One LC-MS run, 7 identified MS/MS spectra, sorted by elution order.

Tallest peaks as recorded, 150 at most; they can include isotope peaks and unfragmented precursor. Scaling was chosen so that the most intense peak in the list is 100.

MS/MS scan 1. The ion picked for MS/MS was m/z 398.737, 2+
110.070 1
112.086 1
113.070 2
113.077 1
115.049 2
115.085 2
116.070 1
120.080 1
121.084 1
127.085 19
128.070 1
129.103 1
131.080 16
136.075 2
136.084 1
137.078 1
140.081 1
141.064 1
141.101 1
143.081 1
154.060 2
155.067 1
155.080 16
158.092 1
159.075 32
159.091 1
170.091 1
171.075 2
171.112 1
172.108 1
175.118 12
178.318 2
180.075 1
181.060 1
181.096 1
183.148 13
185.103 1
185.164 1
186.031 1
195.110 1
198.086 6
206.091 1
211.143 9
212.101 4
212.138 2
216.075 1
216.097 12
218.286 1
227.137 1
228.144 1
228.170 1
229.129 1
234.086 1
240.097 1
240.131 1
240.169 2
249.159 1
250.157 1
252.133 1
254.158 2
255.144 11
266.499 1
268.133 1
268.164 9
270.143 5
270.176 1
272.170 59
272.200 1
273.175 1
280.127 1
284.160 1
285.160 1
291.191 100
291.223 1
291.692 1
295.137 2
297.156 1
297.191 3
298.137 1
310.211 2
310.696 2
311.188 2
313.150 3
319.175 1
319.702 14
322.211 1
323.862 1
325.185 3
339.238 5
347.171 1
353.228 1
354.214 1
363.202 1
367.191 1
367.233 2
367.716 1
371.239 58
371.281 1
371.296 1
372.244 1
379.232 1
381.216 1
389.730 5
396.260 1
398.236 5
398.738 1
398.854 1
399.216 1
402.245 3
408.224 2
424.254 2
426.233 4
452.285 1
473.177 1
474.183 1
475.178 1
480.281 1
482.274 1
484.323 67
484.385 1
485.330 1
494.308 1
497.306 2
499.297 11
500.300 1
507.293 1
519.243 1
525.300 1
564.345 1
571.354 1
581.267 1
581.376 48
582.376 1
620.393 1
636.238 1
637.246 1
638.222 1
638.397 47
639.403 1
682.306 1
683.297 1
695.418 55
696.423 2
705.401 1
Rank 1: TGGPLVPR (confidence 0.99)
Fragment assignments: y5²⁺ = 291.191 | y4 = 484.323 | y2 = 272.170 | y3 = 371.239 | y7 = 695.418 | y5 = 581.376 | y6 = 638.397 | b2 = 159.075 | GP-CO internal = 127.085 | a2 = 131.080 | GP internal = 155.080 | y6²⁺ = 319.702 | PL-CO internal = 183.148 | y1 = 175.118 | b3 = 216.097 | y2-NH3 = 255.144 | PL internal = 211.143 | GPL internal = 268.164 | b3-H2O = 198.086 | a5 = 398.236 | p-H2O²⁺ = 389.730 | GGP internal = 212.101 | b5 = 426.233 | b4 = 313.150 | GGPL internal = 325.185 | PLV internal = 310.211 | b5-H2O = 408.224 | GPLV internal = 367.233 | GG internal = 115.049 | y6-NH3²⁺ = 311.188 | y7 isotope = 696.423 | y2-H2O = 254.158 | a6 = 497.306 | b4-H2O = 295.137 | y5²⁺ isotope = 291.692 | b6-H2O = 507.293 | b6 = 525.300 | y3-NH3 = 354.214 | y2 isotope = 273.175 | y1-NH3 = 158.092 | y5 isotope = 582.376 | p²⁺ = 398.738 | y4 isotope = 485.330 | y6 isotope = 639.403 | y3-H2O = 353.228 | b2-H2O = 141.064 | y5-NH3 = 564.345 | y3 isotope = 372.244 | imm. R-NH3 = 112.086

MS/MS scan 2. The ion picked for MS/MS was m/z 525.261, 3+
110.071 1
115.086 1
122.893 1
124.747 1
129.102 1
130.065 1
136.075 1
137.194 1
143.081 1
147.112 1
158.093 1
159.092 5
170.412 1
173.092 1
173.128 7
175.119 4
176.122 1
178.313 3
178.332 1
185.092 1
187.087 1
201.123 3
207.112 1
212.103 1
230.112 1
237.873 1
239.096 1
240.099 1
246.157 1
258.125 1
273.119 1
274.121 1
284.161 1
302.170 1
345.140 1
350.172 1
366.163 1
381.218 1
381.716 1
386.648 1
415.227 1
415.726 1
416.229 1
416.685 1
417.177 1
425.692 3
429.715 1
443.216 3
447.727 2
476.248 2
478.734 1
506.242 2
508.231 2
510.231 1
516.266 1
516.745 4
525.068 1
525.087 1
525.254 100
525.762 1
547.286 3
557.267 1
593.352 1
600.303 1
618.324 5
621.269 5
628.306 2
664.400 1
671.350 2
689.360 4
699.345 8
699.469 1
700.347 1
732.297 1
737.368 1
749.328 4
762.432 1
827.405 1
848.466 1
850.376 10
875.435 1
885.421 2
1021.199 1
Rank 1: RAAEEAAWAAAGNTGK (confidence 0.99)
Fragment assignments: b7 = 699.345 | imm. W = 159.092 | y7 = 618.324 | y8 = 689.360 | y6 = 547.286 | b8²⁺ = 443.216 | b8 = 885.421 | b6 = 628.306 | y5 = 476.248 | y8-H2O = 671.350 | y9 = 875.435 | b7 isotope = 700.347 | y5-NH3²⁺ = 230.112 | b5 = 557.267 | b9²⁺ = 478.734 | y9-NH3²⁺ = 429.715 | GNT internal = 273.119 | y7-H2O = 600.303 | b7²⁺ = 350.172 | y1 = 147.112 | y1-H2O = 129.102
Probably co-isolated: SLTQDMEAR (2+, m/z 525.75): y1 = 175.119 | b2 = 201.123 | y2 = 246.157 | b3 = 302.170 | y4 = 506.242 | y5 = 621.269 | y6 = 749.328 | y7 = 850.376

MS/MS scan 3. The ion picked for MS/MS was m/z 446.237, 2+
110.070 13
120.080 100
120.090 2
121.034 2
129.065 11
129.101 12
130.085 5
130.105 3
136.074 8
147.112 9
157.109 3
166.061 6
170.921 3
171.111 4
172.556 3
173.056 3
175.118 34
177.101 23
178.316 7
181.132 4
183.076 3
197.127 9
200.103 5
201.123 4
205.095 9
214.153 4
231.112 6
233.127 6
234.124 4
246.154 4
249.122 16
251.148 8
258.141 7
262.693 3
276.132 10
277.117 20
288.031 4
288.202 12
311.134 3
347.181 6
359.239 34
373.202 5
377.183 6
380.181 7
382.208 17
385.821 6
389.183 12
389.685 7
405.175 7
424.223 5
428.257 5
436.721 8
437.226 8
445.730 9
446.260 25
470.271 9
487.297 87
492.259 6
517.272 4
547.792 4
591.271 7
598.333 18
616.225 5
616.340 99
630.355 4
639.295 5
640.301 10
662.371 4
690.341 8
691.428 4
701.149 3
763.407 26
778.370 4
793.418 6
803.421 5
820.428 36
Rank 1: AGFEQAIR (confidence 0.99)
Fragment assignments: imm. F = 120.080 | y5 = 616.340 | y4 = 487.297 | y7 = 820.428 | y3 = 359.239 | y1 = 175.118 | y6 = 763.407 | GF-CO internal = 177.101 | FE internal = 277.117 | y5-H2O = 598.333 | y6²⁺ = 382.208 | FE-CO internal = 249.122 | y2 = 288.202 | b2 = 129.065 | b3 = 276.132 | GF internal = 205.095 | y4-NH3 = 470.271 | b4 = 405.175 | a4 = 377.183 | y6-H2O²⁺ = 373.202 | QA internal = 200.103 | y1-H2O = 157.109

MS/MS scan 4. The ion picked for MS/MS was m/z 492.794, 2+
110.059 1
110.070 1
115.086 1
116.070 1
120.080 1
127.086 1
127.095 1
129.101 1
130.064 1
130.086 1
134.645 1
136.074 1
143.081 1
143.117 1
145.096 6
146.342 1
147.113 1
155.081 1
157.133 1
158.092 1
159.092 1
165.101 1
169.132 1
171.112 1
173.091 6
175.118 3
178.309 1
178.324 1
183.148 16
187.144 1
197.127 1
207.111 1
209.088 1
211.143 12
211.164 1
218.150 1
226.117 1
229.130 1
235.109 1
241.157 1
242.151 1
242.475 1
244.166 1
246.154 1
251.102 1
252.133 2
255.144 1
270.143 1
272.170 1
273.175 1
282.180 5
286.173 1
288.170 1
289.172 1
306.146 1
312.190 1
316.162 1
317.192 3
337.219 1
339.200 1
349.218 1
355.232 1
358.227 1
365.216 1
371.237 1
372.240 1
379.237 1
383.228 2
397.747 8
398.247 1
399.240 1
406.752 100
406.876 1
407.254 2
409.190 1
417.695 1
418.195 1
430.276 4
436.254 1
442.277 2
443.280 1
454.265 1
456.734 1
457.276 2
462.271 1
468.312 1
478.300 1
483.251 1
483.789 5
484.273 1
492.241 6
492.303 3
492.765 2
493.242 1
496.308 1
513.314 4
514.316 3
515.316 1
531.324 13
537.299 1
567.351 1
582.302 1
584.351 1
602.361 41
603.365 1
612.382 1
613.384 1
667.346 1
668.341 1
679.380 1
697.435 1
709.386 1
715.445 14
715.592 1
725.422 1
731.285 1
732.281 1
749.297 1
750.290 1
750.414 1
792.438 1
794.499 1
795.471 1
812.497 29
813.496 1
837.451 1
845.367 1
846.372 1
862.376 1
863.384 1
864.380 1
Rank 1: ATPLATLAAR (confidence 0.99)
Fragment assignments: y8²⁺ = 406.752 | y6 = 602.361 | y8 = 812.497 | PL-CO internal = 183.148 | y7 = 715.445 | y5 = 531.324 | PL internal = 211.143 | y8-H2O²⁺ = 397.747 | b2 = 173.091 | a2 = 145.096 | p-H2O²⁺ = 483.789 | PLA internal = 282.180 | y4 = 430.276 | y5-H2O = 513.314 | y3 = 317.192 | y5-H2O isotope = 514.316 | y1 = 175.118 | y8²⁺ isotope = 407.254 | b4 = 383.228 | b3-H2O = 252.133 | y9²⁺ = 457.276 | y6-H2O = 584.351 | b4-H2O = 365.216 | y2 = 246.154 | a4 = 355.232 | b5 = 454.265 | y8 isotope = 813.496 | y6 isotope = 603.365 | PLATLA internal = 567.351 | y7-H2O²⁺ = 349.218 | b5-H2O = 436.254 | PLATL internal = 496.308 | AA-CO internal = 115.086 | y7-H2O = 697.435 | y5-H2O 2nd isotope = 515.316 | b3 = 270.143 | y1-NH3 = 158.092 | AA internal = 143.081 | y7²⁺ = 358.227 | b6-H2O = 537.299 | TPL internal = 312.190 | b2-H2O = 155.081 | y8-NH3 = 795.471 | y8-H2O²⁺ isotope = 398.247 | LAT internal = 286.173 | a3 = 242.151 | y2-NH3 = 229.130

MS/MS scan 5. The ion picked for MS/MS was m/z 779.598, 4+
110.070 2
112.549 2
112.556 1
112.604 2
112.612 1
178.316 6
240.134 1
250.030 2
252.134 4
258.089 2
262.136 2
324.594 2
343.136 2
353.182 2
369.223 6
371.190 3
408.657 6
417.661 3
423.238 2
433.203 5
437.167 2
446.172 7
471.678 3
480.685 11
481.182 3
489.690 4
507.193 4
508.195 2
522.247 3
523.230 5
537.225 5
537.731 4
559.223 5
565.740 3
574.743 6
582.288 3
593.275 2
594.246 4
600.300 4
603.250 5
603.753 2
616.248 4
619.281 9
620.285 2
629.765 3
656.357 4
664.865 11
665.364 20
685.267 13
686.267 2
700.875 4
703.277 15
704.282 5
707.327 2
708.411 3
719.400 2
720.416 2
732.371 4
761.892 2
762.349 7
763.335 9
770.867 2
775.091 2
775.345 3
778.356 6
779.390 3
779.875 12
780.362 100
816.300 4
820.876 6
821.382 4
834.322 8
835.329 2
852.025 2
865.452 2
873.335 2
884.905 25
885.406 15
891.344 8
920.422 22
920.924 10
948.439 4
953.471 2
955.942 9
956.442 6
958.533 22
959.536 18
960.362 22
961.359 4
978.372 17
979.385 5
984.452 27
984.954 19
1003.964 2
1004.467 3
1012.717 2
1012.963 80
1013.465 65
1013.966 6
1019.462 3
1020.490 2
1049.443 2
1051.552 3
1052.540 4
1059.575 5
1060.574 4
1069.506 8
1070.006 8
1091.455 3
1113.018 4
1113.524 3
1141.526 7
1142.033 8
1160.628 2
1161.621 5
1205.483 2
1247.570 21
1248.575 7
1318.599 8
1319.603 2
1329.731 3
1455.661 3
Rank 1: HGGGSYGSMGSLGGAAGAGQHAPMASEIWGNDK (confidence 0.99)
Fragment assignments: y21²⁺ = 1012.963 | y21²⁺ isotope = 1013.465 | y20²⁺ = 984.452 | y17²⁺ = 884.905 | y18²⁺ = 920.422 | b11-H2O = 960.362 | y11 = 1247.570 | y20²⁺ isotope = 984.954 | b11 = 978.372 | y17²⁺ isotope = 885.406 | b8 = 703.277 | b8-H2O = 685.267 | b11-H2O²⁺ = 480.685 | y18²⁺ isotope = 920.924 | y19²⁺ = 955.942 | y5 = 619.281 | y24²⁺ isotope = 1142.033 | b9 = 834.322 | y22²⁺ = 1069.506 | y12 = 1318.599 | b10 = 891.344 | y22²⁺ isotope = 1070.006 | y11 isotope = 1248.575 | b10²⁺ = 446.172 | y24²⁺ = 1141.526 | y15²⁺ = 820.876 | b9-H2O²⁺ = 408.657 | b13²⁺ = 574.743 | y21²⁺ 2nd isotope = 1013.966 | y19²⁺ isotope = 956.442 | y4 = 433.203 | b12-H2O²⁺ = 537.225 | b14²⁺ = 603.250 | b8 isotope = 704.282 | b6 = 559.223 | b11²⁺ = 489.690 | y8 = 948.439 | b9-H2O = 816.300 | b7 = 616.248 | b12-H2O²⁺ isotope = 537.731 | y6 = 732.371 | b14-H2O²⁺ = 594.246 | y23²⁺ = 1113.018 | y15²⁺ isotope = 821.382 | b11-H2O isotope = 961.359 | b12 = 1091.455 | y23²⁺ isotope = 1113.524 | b9²⁺ = 417.661 | p-NH3⁴⁺ = 775.345 | b13-H2O²⁺ = 565.740 | b15-H2O²⁺ = 629.765 | y13 = 1455.661 | b11-H2O²⁺ isotope = 481.182 | y21-H2O²⁺ isotope = 1004.467 | y12 isotope = 1319.603 | b10-H2O = 873.335 | y21-H2O²⁺ = 1003.964 | b9 isotope = 835.329 | p-H2O⁴⁺ = 775.091 | b14²⁺ isotope = 603.753 | b10-H2O²⁺ = 437.167 | imm. H = 110.070 | b8-H2O isotope = 686.267 | b8-H2O²⁺ = 343.136 | b14 = 1205.483 | y5 isotope = 620.285 | y2 = 262.136

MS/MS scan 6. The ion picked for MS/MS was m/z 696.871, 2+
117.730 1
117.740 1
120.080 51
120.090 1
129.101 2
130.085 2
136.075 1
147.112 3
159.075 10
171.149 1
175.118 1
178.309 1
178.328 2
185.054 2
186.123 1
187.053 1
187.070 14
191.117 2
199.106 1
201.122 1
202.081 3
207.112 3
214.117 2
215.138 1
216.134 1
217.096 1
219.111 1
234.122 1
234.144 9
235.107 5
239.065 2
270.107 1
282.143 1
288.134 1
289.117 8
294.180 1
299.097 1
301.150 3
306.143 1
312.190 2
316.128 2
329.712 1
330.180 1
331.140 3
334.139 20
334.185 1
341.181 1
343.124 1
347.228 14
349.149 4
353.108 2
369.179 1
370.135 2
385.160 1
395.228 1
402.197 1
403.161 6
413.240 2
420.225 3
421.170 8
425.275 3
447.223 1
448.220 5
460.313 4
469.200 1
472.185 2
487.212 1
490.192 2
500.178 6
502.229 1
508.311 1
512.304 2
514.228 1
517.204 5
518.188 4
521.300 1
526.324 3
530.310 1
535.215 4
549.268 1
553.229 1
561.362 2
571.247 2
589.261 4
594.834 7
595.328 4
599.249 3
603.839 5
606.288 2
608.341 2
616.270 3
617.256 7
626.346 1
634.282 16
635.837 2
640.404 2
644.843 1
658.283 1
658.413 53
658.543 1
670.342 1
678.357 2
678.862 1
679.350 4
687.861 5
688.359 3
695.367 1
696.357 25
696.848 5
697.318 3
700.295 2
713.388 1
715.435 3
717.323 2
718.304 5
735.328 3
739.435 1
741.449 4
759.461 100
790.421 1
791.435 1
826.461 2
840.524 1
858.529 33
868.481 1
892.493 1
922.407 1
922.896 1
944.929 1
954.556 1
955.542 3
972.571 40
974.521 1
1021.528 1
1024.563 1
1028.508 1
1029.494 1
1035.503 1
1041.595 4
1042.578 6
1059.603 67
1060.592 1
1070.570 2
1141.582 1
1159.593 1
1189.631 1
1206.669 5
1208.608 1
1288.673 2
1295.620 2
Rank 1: DAFSNVTPTILSK (confidence 0.99)
Fragment assignments: y7 = 759.461 | y10 = 1059.603 | y6 = 658.413 | imm. F = 120.080 | y9 = 972.571 | y8 = 858.529 | b3 = 334.139 | b6 = 634.282 | b2 = 187.070 | y3 = 347.228 | a2 = 159.075 | y2 = 234.144 | b4 = 421.170 | b6-NH3 = 617.256 | y11-H2O²⁺ = 594.834 | b4-H2O = 403.161 | y10-NH3 = 1042.578 | FS internal = 235.107 | y11 = 1206.669 | y11²⁺ = 603.839 | p-H2O²⁺ = 687.861 | b5-H2O = 517.204 | FSNV internal = 448.220 | b7-NH3 = 718.304 | y4 = 460.313 | b5-NH3 = 518.188 | y11-NH3²⁺ = 595.328 | FSN internal = 349.149 | b5 = 535.215 | y7-H2O = 741.449 | y10-H2O = 1041.595 | b7 = 735.328 | p-H2O²⁺ isotope = 688.359 | y1 = 147.112 | SN internal = 202.081 | y9-NH3 = 955.542 | b6-H2O = 616.270 | FSN-H2O internal = 331.140 | SNV internal = 301.150 | FS-CO internal = 207.112 | PTIL internal = 425.275 | TPTI internal = 413.240 | y6-H2O = 640.404 | PTI internal = 312.190 | y5 = 561.362 | b3-H2O = 316.128 | y1-H2O = 129.101 | NV internal = 214.117 | b7-H2O = 717.323 | AF-CO internal = 191.117 | PTILS internal = 512.304 | a6 = 606.288 | y1-NH3 = 130.085 | y8-H2O = 840.524 | AF internal = 219.111 | y10²⁺ = 530.310 | y11-NH3 = 1189.631 | b11 = 1159.593 | b11-H2O = 1141.582 | NV-CO internal = 186.123 | a3 = 306.143 | FS-H2O internal = 217.096 | y10-H2O²⁺ = 521.300 | SNVT internal = 402.197 | b10-H2O = 1028.508 | TI internal = 215.138 | VT internal = 201.122 | b10-NH3 = 1029.494 | y6²⁺ = 329.712 | TP internal = 199.106 | y9-H2O = 954.556 | y2-H2O = 216.134 | PTI-H2O internal = 294.180

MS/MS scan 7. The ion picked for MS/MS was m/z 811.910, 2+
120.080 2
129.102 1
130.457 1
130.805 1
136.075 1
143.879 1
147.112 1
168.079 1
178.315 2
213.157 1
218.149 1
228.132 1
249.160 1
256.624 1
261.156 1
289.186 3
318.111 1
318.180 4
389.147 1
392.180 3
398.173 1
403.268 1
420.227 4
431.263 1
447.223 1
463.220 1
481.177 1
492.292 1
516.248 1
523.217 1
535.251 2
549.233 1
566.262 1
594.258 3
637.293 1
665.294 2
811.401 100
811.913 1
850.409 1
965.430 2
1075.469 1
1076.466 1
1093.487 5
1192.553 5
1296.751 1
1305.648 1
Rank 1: LGFLVQDNEDAFVR (confidence 0.90)
Fragment assignments: y9 = 1093.487 | y10 = 1192.553 | b3 = 318.180 | y8 = 965.430 | imm. F = 120.080 | p²⁺ = 811.913 | y4 = 492.292 | y7 = 850.409 | y9-NH3 = 1076.466 | y11 = 1305.648 | a4 = 403.268 | b4 = 431.263 | y9-H2O = 1075.469 | VQ internal = 228.132 | LV internal = 213.157

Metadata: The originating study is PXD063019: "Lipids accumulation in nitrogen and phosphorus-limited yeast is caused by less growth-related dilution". Species in the dataset: Yarrowia lipolytica and Rhodotorula toruloides. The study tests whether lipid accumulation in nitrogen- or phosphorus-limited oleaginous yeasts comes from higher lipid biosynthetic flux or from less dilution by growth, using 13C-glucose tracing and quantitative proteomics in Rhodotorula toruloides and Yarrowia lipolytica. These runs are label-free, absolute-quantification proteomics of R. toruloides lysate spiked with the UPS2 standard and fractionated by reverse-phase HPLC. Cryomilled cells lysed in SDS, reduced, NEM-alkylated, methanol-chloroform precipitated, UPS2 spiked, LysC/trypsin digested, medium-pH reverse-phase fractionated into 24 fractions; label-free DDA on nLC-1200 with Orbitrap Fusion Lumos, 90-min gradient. Sample conditions: strain: IFO0880; material: cells; method: label-free data-dependent acquisition, Orbitrap Fusion Lumos. Protease used: trypsin. Fragmentation used: HCD.